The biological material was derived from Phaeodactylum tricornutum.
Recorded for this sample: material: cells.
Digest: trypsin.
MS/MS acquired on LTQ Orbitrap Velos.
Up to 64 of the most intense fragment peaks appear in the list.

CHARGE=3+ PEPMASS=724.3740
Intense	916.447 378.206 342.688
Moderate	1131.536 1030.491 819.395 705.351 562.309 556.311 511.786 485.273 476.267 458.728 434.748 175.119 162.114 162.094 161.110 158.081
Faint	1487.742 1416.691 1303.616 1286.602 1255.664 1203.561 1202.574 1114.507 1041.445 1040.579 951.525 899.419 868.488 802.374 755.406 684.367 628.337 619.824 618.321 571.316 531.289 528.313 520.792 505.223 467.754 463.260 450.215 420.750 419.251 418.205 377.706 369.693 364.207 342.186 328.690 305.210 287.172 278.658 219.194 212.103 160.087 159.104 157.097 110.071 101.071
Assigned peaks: 175.119: y1 +R; 418.205: y3 +QD; 531.289: y4 +L; 618.321: y5 +S; 705.351: y6 +S; 819.395: y7 +N; 916.447: y8 +P; 458.728: y8^2+; 1030.491: y9 +N; 1131.536: y10 +T; 1202.574: y11 +A; 1303.616: y12 +T; 1416.691: y13 +L; 1487.742: y14 +A; 419.251: b1 +[iTRAQ8plex]-N; 556.311: b2 +H; 278.658: b2^2+; 684.367: b3 +Q; 342.688: b3^2+; 755.406: b4 +A; 378.206: b4^2+; 868.488: b5 +L; 434.748: b5^2+; 485.273: b6^2+ +T; 1040.579: b7 +A; 520.792: b7^2+; 571.316: b8^2+ +T; 1255.664: b9 +N; 628.337: b9^2+; 802.374: y7-17; 899.419: y8-17; 450.215: y8-17^2+; 1114.507: y10-17; 1286.602: y12-17; 369.693: b4-17^2+; 951.525: b6-18; 476.267: b6-18^2+; 511.786: b7-18^2+; 562.309: b8-18^2+; 619.824: b9-17^2+; 528.313: a2; 212.103: int NP; 101.071: Q immonium; 110.071: H immonium; 305.210: cleaved tag
Potential peptides:
#1 [iTRAQ8plex]-NHQALTATNPNSSLQDR: confident
PTMs: an iTRAQ 8-plex tag on the N-terminus | Theoretical neutral mass: 2170.1034 Da | Precursor error: -1.5 ppm | Matched intensity: 81% | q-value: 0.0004 | Observed mass: 2170.100 Da